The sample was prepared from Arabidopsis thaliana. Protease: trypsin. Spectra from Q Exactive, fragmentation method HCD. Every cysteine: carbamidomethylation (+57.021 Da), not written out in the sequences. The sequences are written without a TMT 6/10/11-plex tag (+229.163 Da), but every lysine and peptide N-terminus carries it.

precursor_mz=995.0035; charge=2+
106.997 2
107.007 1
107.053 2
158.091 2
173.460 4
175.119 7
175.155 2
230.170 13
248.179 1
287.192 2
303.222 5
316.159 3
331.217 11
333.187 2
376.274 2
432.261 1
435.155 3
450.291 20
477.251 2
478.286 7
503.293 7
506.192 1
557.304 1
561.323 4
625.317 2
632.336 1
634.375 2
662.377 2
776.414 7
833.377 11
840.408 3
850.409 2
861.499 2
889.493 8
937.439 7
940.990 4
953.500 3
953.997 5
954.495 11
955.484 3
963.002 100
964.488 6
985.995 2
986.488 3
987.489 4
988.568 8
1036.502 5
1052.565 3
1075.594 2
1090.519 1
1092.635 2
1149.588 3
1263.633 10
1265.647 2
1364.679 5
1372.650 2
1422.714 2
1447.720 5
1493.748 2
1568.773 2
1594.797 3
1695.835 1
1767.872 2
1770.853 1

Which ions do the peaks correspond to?
175.119 [y1]; 333.187 [y3]; 432.261 [y4]; 503.293 [y5]; 632.336 [y6]; 850.409 [y7]; 937.439 [y8]; 1036.502 [y9]; 1149.588 [y10]; 1263.633 [y11]; 1364.679 [y12]; 331.217 [b1]; 478.286 [b2]; 625.317 [b3]; 840.408 [b5]; 953.500 [b6]; 1052.565 [b7]; 158.091 [y1-NH3]; 316.159 [y3-NH3]; 833.377 [y7-NH3]; 1447.720 [y13-CH4SO]; 561.323 [b3-CH4SO]; 776.414 [b5-CH4SO]; 889.493 [b6-CH4SO]; 988.568 [b7-CH4SO]; 1075.594 [b8-CH4SO]; 1422.714 [b10-CH4SO]; 1493.748 [b11-CH4SO]; 303.222 [a1]; 450.291 [a2]; 963.002 [p-CH4SO²⁺]; 985.995 [p-H2O²⁺]; 986.488 [p-NH3²⁺]; 230.170 [tag ion]

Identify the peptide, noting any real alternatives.
1) TFM(+15.99)TNLVSW(+31.99)EAVSAR | good

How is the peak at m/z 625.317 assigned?
m/z 625.317 is due to b3, that is, the first 3 residues (TFM), charge 1+.

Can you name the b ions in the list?
b1, b2, b3, b5, b6 and b7.

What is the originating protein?
Superoxide dismutase [Fe] 1, chloroplastic (FSD1, P21276), residues 189 to 203.